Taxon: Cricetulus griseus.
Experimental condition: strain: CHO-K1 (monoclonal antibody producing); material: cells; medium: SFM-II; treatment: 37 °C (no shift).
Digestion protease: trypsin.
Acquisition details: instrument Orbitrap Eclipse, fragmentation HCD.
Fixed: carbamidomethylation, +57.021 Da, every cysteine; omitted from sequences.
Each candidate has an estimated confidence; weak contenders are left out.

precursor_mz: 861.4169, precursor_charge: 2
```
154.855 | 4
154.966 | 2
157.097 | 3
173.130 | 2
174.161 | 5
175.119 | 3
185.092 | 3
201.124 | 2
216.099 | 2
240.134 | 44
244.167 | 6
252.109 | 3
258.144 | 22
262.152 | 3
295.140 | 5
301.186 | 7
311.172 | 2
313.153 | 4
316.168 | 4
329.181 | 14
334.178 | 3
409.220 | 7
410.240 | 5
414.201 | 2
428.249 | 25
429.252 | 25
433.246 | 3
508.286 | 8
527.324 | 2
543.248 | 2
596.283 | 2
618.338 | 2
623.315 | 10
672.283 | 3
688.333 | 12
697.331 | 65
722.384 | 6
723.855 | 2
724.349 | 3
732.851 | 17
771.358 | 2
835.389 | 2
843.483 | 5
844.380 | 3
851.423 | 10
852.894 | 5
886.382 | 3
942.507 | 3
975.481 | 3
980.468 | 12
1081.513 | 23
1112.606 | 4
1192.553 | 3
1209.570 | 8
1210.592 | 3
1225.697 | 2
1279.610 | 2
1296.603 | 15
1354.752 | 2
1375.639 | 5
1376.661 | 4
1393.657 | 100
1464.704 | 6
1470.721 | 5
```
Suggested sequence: GSLAPSQTEEVDVFSR
Confidence in the match: 99%
Modifications: none
Theoretical neutral mass: 1720.8268 Da
Error: -4.4 ppm
Bonds covered: 13 of 15
Order not shown by the fragments: G1-L3
What each peak is:
1393.657  y12+
697.331  y12++
240.134  b3-H2O+
1081.513  y9+
258.144  b3+
732.851  y13++
1296.603  y11+
329.181  b4+
688.333  y12-H2O++
980.468  y8+
623.315  y5+
851.423  y7+
508.286  y4+
1209.570  y10+
301.186  a4+
409.220  y3+
722.384  y6+
1464.704  y13+
295.140  internal PSQ-H2O
1375.639  y12-H2O+
316.168  internal VFS-H2O
313.153  internal PSQ
185.092  internal PS
262.152  y2+
175.119  y1+
334.178  internal VFS
672.283  internal PSQTEE
1192.553  y10-NH3+
157.097  internal PS-CO
596.283  y10-H2O++
216.099  internal SQ
173.130  internal SL-CO
311.172  b4-H2O+
201.124  internal SL